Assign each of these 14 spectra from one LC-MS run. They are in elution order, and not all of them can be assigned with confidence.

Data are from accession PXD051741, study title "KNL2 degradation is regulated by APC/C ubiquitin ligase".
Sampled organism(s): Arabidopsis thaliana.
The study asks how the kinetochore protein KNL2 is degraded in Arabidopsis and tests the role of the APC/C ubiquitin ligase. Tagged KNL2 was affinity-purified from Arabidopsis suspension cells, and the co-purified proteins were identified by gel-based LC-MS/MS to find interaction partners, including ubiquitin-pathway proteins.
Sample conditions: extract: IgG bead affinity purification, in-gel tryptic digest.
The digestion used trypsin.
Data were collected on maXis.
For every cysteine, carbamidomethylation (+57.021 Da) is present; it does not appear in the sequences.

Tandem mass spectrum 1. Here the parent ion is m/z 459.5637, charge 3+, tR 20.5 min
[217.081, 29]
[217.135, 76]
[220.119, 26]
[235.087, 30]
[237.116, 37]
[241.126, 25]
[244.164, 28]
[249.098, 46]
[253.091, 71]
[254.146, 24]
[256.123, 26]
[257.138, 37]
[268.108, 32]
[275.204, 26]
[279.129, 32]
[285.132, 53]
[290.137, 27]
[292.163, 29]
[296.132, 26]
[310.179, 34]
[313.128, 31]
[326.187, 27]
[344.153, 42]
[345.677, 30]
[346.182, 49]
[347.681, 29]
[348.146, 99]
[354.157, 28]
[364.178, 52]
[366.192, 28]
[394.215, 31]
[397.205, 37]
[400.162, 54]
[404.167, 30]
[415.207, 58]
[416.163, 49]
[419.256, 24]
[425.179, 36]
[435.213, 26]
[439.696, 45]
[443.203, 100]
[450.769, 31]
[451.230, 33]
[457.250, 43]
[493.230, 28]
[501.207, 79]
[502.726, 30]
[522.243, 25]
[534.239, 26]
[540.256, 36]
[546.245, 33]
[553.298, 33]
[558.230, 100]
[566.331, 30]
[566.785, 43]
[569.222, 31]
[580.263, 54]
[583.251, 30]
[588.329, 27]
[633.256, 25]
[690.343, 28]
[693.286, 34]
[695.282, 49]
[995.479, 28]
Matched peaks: 275.204 -> y2 +KK, 553.298 -> y4 +DY, 690.343 -> y5 +H, 345.677 -> y5(2+), 995.479 -> y8 +GTF, 566.785 -> y9(2+) +H, 540.256 -> b5, 364.178 -> b3-H2O, 522.243 -> b5-H2O, 217.135 -> a2
Possible identities:
#1 PFHGTFHDYKK, leaning

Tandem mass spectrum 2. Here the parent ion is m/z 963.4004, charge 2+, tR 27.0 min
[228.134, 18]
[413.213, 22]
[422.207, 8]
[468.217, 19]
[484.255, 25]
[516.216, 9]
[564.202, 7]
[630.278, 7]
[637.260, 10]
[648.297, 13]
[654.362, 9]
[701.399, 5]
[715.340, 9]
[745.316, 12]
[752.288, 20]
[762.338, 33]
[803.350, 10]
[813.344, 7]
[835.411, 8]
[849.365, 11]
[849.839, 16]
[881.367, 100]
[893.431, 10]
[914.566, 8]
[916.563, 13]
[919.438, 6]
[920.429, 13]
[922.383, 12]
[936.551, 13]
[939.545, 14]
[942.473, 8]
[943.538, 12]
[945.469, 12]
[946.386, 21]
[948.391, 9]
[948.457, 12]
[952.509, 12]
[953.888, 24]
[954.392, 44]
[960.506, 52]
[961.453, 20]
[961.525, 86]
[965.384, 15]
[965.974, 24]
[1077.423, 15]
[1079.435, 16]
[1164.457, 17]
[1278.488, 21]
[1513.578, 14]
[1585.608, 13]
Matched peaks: 637.260 -> y5, 752.288 -> y6 +D, 1077.423 -> y9 +NPN, 1164.457 -> y10 +S, 1513.578 -> y13 +AYN[+0.9840], 849.839 -> y15(2+) +NA, 228.134 -> b2 +NI, 413.213 -> b4 +NA, 484.255 -> b5 +A, 762.338 -> b7 +YN[+0.9840], 849.365 -> b8 +S, 630.278 -> b6-NH3, 745.316 -> b7-NH3, 946.386 -> b9-NH3, 954.392 -> p-H2O(2+)
Possible identities:
#1 NINAAYN[+0.9840]SNPNDEDAM[+15.9949]R, doubtful

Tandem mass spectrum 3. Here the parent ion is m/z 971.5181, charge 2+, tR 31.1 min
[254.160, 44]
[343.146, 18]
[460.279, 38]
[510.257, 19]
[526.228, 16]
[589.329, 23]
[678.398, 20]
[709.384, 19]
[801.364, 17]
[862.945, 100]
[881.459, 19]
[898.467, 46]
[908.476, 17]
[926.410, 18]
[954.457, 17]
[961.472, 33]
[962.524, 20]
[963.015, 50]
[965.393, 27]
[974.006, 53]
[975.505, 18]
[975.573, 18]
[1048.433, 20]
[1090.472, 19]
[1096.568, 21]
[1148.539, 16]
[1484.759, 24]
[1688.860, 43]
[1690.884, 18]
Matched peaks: 460.279 -> y4, 589.329 -> y5 +E, 975.505 -> y8 +EKE, 1688.860 -> y15, 254.160 -> b2 +PR, 1096.568 -> b10, 862.945 -> b15(2+), 898.467 -> b16(2+) +A, 962.524 -> p-H2O(2+), 963.015 -> p-NH3(2+)
Possible identities:
#1 PRPPSFLTAEKEEEIAK, fairly confident
Share of listed intensity explained: 50%

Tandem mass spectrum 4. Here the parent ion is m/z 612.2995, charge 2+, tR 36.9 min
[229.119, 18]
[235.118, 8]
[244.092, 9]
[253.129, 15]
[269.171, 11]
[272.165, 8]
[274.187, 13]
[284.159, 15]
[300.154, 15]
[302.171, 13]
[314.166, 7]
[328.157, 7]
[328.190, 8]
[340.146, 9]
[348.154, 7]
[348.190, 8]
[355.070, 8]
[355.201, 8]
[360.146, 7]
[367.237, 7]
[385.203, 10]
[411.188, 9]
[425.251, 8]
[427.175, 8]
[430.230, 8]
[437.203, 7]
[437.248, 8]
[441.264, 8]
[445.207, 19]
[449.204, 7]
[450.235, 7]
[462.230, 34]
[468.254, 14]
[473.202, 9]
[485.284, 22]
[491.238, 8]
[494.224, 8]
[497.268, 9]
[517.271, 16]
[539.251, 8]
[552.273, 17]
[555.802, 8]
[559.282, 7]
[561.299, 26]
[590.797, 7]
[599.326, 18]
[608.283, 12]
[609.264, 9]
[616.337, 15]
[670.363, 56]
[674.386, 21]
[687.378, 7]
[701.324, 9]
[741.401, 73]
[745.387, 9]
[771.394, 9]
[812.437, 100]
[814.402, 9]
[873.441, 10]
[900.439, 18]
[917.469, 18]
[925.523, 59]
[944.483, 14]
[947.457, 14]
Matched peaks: 253.129 -> y2 +PH, 552.273 -> y5 +ALD, 229.119 -> b2 +ID, 300.154 -> b3 +A, 235.118 -> y2-H2O, 272.165 -> a3
Possible identities:
#1 IDAAATEALDPH, tentative

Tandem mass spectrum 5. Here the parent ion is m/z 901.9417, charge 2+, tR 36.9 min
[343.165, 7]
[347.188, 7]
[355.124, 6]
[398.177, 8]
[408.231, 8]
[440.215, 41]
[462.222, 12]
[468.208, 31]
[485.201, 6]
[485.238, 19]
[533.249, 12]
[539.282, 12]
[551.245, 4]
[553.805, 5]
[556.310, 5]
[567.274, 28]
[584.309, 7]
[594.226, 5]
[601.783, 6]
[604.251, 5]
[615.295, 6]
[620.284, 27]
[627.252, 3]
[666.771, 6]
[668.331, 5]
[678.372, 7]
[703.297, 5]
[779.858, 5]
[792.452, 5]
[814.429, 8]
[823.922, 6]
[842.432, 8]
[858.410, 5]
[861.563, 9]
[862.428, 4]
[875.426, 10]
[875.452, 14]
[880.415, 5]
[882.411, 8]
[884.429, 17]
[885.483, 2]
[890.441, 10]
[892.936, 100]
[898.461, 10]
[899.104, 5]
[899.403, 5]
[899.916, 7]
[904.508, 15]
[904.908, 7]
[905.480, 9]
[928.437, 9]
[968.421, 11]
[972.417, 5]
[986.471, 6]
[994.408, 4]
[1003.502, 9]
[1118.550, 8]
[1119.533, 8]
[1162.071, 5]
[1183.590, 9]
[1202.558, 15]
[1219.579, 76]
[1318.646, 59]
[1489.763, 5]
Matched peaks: 347.188 -> y3 +AEK, 462.222 -> y4 +D, 533.249 -> y5 +A, 620.284 -> y6 +S, 875.452 -> y9 +GVV, 1003.502 -> y10 +Q, 1118.550 -> y11 +D, 1219.579 -> y12 +T, 1318.646 -> y13 +V, 485.238 -> b5, 584.309 -> b6 +V, 928.437 -> b9 +TDQ, 1183.590 -> b12 +GVV, 858.410 -> y9-NH3, 986.471 -> y10-NH3, 1202.558 -> y12-NH3, 601.783 -> y12-NH3(2+), 355.124 -> b4-NH3, 468.208 -> b5-NH3, 567.274 -> b6-NH3, 668.331 -> b7-NH3, 968.421 -> b10-NH3, 556.310 -> a6, 892.936 -> p-H2O(2+)
Possible identities:
#1 QAN[+0.9840]GIVTDQGVVSADAEK, confident
Share of listed intensity explained: 61%

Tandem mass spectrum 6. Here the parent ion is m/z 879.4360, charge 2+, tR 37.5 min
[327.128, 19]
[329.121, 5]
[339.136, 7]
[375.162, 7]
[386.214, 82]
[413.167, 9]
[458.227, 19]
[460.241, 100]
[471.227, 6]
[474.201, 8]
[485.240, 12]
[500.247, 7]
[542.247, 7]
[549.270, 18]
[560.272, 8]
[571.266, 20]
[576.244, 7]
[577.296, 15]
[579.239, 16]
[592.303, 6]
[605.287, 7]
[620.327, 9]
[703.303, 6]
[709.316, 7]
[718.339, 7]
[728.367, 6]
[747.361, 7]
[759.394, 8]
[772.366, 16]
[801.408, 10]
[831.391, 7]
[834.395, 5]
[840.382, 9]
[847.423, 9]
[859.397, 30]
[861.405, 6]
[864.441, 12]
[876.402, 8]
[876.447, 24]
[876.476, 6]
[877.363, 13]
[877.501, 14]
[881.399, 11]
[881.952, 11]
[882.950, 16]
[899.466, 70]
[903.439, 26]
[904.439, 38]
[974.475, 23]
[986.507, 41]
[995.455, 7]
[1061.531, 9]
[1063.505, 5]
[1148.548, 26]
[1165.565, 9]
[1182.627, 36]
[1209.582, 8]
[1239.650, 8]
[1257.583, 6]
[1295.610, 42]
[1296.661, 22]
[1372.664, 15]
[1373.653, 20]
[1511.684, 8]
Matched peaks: 386.214 -> y4, 549.270 -> y5 +Y, 899.466 -> y9, 986.507 -> y10 +S, 1182.627 -> y12 +PV, 1239.650 -> y13 +G, 620.327 -> y13(2+), 1296.661 -> y14 +G, 576.244 -> b7, 772.366 -> b9 +PV, 859.397 -> b10 +S, 1209.582 -> b14, 1372.664 -> b15 +Y, 728.367 -> y7-NH3, 485.240 -> y10-NH3(2+), 995.455 -> b12-H2O
Possible identities:
#1 GMVSSGGPVSPGPVYPGGR, fairly confident
Share of listed intensity explained: 37%

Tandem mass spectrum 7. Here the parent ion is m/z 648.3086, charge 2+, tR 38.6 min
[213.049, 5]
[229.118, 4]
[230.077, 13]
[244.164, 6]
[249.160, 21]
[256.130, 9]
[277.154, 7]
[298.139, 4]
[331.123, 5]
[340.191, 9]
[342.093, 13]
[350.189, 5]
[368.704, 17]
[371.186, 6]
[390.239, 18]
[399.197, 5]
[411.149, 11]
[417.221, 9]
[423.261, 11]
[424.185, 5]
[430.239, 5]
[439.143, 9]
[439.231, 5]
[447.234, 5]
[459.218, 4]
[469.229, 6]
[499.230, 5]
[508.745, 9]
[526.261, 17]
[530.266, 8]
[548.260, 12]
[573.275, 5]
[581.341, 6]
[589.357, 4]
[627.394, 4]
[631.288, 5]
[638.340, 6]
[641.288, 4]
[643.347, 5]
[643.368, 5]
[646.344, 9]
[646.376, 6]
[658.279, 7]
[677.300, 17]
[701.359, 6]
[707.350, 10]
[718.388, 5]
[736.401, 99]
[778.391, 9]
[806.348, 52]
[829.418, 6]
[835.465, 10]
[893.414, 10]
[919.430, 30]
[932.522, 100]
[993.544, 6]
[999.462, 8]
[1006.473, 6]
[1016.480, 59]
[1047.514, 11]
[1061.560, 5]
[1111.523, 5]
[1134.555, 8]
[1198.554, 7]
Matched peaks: 447.234 -> y4, 707.350 -> y6 +LM[+15.9949], 778.391 -> y7 +A, 893.414 -> y8 +D, 1111.523 -> y10 +AF, 1198.554 -> y11 +S, 256.130 -> b3 +PSA, 530.266 -> y5-CH4SO, 829.418 -> y8-CH4SO, 1134.555 -> y11-CH4SO
Possible identities:
#1 PSAFDALM[+15.9949]SNAR, leaning

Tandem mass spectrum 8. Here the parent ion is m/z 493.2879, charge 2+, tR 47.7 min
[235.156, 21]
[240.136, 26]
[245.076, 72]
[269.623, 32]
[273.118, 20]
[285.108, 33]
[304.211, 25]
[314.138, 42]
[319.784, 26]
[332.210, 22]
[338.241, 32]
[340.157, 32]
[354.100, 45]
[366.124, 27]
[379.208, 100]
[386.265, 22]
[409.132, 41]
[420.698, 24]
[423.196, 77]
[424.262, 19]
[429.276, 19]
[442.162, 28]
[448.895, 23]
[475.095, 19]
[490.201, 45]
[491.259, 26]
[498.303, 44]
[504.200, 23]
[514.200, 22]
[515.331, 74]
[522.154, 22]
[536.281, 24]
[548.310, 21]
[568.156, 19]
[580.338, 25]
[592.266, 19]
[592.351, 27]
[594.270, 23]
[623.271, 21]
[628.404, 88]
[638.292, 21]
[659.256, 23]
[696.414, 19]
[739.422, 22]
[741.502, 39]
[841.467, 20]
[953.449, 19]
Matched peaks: 515.331 -> y4, 628.404 -> y5 +L, 741.502 -> y6 +L, 245.076 -> b2 +DE, 498.303 -> y4-NH3
Possible identities:
#1 DELLQVIR, leaning

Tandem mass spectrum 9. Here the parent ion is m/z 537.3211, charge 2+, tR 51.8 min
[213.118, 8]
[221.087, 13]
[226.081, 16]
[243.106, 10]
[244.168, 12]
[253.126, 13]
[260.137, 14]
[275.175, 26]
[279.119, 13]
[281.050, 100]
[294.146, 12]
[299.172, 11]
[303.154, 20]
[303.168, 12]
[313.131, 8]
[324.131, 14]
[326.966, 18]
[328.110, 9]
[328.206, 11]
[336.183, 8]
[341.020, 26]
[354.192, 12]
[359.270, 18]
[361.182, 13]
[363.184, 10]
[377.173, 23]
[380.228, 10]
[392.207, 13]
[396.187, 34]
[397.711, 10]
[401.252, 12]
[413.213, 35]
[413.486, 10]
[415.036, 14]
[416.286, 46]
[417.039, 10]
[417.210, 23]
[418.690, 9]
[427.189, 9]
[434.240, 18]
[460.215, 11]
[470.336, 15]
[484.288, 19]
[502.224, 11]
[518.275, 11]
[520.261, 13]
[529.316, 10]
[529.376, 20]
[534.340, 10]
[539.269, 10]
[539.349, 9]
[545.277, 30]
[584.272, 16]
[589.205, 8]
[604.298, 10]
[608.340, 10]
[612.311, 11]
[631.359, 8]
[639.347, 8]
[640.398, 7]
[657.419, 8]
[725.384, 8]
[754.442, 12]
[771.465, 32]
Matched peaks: 359.270 -> y3 +VIK, 416.286 -> y4 +G, 529.376 -> y5 +L, 657.419 -> y6 +Q, 771.465 -> y7 +N, 303.168 -> b2 +[+26.0157]-IY, 417.210 -> b3 +N, 545.277 -> b4 +Q, 640.398 -> y6-NH3, 754.442 -> y7-NH3, 275.175 -> a2, 299.172 -> internal QLG, 413.213 -> internal NQLG
Possible identities:
#1 [+26.0157]-IYNQLGVIK, fairly confident
Share of listed intensity explained: 28%

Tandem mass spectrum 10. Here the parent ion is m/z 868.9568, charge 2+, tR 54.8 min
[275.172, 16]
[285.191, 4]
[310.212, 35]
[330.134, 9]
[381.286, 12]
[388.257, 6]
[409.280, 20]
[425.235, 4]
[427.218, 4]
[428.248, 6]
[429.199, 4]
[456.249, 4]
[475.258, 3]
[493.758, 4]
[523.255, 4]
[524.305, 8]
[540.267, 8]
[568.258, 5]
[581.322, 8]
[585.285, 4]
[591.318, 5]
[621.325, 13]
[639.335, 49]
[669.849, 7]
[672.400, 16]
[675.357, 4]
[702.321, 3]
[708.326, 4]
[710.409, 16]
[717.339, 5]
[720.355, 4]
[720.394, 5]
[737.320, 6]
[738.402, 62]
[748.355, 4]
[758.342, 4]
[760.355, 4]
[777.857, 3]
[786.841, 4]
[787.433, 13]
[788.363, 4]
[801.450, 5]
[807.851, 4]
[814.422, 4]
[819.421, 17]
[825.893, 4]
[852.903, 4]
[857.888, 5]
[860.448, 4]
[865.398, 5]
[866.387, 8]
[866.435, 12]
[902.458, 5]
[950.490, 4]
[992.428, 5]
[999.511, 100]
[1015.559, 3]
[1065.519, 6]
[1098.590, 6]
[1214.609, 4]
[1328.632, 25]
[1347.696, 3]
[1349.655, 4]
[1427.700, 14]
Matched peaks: 275.172 -> y3 +GAK, 388.257 -> y4 +I, 672.400 -> y7 +GNL, 787.433 -> y8 +N[+0.9840], 902.458 -> y9 +D, 999.511 -> y10 +P, 1098.590 -> y11 +V, 1328.632 -> y13 +DD, 1427.700 -> y14 +V, 819.421 -> y16(2+) +PL, 310.212 -> b3 +VPL, 409.280 -> b4 +V, 524.305 -> b5 +D, 639.335 -> b6 +D, 738.402 -> b7 +V, 950.490 -> b9 +PD, 1065.519 -> b10 +N[+0.9840], 1349.655 -> b13 +GNL, 621.325 -> b6-H2O, 720.394 -> b7-H2O, 381.286 -> a4, 710.409 -> a7, 860.448 -> p-NH3(2+), 429.199 -> internal VDDV, 540.267 -> internal PLVDD
Possible identities:
#1 VPLVDDVPDN[+0.9840]GNLIGAK, confident
Share of listed intensity explained: 72%

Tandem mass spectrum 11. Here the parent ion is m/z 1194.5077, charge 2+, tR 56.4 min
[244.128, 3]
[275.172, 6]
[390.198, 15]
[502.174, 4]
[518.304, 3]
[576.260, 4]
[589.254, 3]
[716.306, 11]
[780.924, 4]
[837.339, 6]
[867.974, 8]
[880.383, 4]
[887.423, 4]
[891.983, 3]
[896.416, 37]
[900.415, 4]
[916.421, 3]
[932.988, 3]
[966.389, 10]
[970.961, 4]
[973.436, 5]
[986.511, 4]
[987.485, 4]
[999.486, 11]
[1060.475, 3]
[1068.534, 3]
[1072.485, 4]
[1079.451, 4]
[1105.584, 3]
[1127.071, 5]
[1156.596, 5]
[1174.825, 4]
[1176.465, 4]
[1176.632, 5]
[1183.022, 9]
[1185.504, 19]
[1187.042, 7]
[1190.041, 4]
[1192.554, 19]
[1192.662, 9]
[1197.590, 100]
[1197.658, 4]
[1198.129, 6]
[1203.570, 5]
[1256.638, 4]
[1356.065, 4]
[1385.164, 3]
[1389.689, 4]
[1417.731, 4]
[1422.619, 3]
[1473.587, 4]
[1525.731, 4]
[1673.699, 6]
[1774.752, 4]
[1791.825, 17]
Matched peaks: 275.172 -> y2 +QK, 390.198 -> y3 +N[+0.9840], 576.260 -> y5 +GE, 837.339 -> y7 +NM[+15.9949], 966.389 -> y8 +E, 1079.451 -> y9 +I, 502.174 -> b4, 716.306 -> b6 +LT, 916.421 -> b8 +SL, 1422.619 -> b12, 1185.504 -> p-H2O(2+)
Possible identities:
#1 NEEELTSLDDYIENM[+15.9949]GEN[+0.9840]QK, tentative

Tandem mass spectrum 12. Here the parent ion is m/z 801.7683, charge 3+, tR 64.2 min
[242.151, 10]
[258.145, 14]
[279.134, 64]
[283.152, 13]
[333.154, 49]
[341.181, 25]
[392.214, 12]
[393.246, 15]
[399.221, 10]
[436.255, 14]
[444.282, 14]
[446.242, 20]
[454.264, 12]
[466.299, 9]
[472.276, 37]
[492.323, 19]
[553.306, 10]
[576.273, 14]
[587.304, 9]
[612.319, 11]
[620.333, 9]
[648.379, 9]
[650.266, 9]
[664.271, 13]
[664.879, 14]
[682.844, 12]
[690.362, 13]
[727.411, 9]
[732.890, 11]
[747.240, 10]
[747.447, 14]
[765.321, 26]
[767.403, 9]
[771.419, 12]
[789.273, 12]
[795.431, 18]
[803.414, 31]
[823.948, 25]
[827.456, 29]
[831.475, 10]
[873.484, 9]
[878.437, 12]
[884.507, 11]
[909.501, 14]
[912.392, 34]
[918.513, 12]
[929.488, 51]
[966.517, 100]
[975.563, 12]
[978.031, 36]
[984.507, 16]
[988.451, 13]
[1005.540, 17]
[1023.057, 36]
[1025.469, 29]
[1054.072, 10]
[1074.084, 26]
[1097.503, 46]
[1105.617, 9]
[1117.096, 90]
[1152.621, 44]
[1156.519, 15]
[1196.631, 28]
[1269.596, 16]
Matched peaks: 279.134 -> y2 +PY, 392.214 -> y3 +L, 1196.631 -> y11, 767.403 -> y14(2+) +LSH, 823.948 -> y15(2+) +L, 873.484 -> y16(2+) +V, 966.517 -> y18(2+) +DA, 1023.057 -> y19(2+) +I, 1117.096 -> y21(2+) +ST, 1152.621 -> y22(2+) +A, 258.145 -> b3 +VAS, 472.276 -> b5 +TI, 587.304 -> b6 +D, 341.181 -> b4-H2O, 454.264 -> b5-H2O, 1054.072 -> b21-H2O(2+), 444.282 -> a5, 242.151 -> internal IGA, 399.221 -> internal IDAV
Possible identities:
#1 VASTIDAVLLSHPDTLHIGALPY, confident
Share of listed intensity explained: 41%

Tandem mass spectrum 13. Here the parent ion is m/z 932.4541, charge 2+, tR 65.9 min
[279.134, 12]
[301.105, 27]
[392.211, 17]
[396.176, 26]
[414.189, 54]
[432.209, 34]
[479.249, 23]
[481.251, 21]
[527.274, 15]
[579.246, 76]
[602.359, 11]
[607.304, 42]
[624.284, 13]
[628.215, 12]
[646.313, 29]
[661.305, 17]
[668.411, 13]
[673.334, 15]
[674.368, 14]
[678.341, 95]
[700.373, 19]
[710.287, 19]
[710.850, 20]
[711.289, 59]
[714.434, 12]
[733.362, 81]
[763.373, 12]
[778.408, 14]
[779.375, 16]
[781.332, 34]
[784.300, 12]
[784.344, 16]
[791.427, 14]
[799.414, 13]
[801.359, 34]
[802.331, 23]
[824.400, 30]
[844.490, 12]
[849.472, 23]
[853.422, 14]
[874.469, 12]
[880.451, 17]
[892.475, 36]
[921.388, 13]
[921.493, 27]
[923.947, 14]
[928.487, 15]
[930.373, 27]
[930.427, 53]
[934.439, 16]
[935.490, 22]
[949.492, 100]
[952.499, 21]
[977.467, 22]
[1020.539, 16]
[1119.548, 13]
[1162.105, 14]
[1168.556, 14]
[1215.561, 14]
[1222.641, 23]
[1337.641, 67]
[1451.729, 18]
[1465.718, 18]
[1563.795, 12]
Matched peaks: 392.211 -> y4, 479.249 -> y5 +S, 607.304 -> y6 +Q, 678.341 -> y7 +A, 791.427 -> y8 +I, 892.475 -> y9 +T, 949.492 -> y10 +G, 1337.641 -> y13 +DCL, 1563.795 -> y15 +LI, 301.105 -> b2 +[+42.0106]-EE, 414.189 -> b3 +L, 527.274 -> b4 +I, 802.331 -> b6 +DC, 661.305 -> y7-NH3, 874.469 -> y9-H2O, 396.176 -> b3-H2O, 624.284 -> b5-H2O, 1168.556 -> b10-H2O, 923.947 -> p-NH3(2+)
Possible identities:
#1 [+42.0106]-EELIDCLGTIAQSGTSK, fairly confident
Share of listed intensity explained: 38%

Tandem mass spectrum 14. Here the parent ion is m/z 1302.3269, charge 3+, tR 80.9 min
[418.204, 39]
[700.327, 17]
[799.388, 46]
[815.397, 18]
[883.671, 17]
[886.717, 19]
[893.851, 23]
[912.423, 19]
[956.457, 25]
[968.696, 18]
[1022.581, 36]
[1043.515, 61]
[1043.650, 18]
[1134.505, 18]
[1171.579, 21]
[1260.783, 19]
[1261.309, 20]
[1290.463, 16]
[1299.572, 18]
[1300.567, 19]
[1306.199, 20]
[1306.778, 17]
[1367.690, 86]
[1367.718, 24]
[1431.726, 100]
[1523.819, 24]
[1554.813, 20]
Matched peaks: 418.204 -> y4, 1523.819 -> y15, 1367.690 -> y26(2+), 1431.726 -> y27(2+) +Q, 700.327 -> b7, 799.388 -> b8 +V, 1043.515 -> b10 +MI, 1171.579 -> b11 +Q, 912.423 -> b9-H2O
Possible identities:
#1 ENISNAAVMIQPSLTTYSFNSLPQ[+0.9840]PALLDVASIGADR, doubtful
#2 ENISNAAVMIQPSLTTYSFN[+0.9840]SLPQPALLDVASIGADR, doubtful